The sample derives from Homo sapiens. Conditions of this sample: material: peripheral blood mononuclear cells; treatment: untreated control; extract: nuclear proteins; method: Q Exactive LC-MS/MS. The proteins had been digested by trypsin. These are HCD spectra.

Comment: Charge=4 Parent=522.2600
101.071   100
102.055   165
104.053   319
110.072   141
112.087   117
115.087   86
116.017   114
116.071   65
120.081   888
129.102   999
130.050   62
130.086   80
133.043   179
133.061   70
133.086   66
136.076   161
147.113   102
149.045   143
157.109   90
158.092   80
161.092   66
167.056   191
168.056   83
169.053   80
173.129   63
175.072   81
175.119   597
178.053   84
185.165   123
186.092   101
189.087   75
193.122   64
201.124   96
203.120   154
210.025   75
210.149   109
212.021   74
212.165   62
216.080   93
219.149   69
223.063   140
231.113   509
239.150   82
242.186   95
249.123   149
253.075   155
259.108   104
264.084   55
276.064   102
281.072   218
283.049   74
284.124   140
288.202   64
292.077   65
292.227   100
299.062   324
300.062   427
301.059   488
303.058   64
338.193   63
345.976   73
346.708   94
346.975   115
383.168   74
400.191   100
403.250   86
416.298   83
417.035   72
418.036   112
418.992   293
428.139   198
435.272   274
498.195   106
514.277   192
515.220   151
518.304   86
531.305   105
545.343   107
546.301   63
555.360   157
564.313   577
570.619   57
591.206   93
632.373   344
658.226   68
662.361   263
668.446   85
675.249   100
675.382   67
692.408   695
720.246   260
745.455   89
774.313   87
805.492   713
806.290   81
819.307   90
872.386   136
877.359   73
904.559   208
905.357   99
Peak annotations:
101.071 imm. Q
102.055 a1
104.053 imm. M
112.087 imm. R-NH3
120.081 imm. F
133.043 imm. C(cam)
157.109 y1-H2O
158.092 y1-NH3
175.119 y1
249.123 a2
259.108 b2-H2O
288.202 y2
338.193 y5-NH3(2+)
346.708 y5(2+)
400.191 internal RQD
403.250 y6(2+)
435.272 y3
514.277 b4-H2O
515.220 internal RQDD
518.304 y8(2+)
531.305 internal FVRQ
546.301 y4-H2O
564.313 y4
570.619 y13(3+)
675.382 y5-NH3
692.408 y5
805.492 y6
872.386 b7-H2O
904.559 y7
Sequences that fit:
1. EFVRQDDC[Carbamidomethyl]MVLKEFLR via the M+1 peak | probable, 85%
2. EFVRQ[Deamidated]DDC[Carbamidomethyl]MVLKEFLR | unlikely, 5%
Either deamidation, or the instrument picked a heavier isotope.
PTMs: carbamidomethylation on C8
Matched intensity: 39%
Bond coverage: 9 of 15
Residues the ladder does not order: E1-V3, R4-C8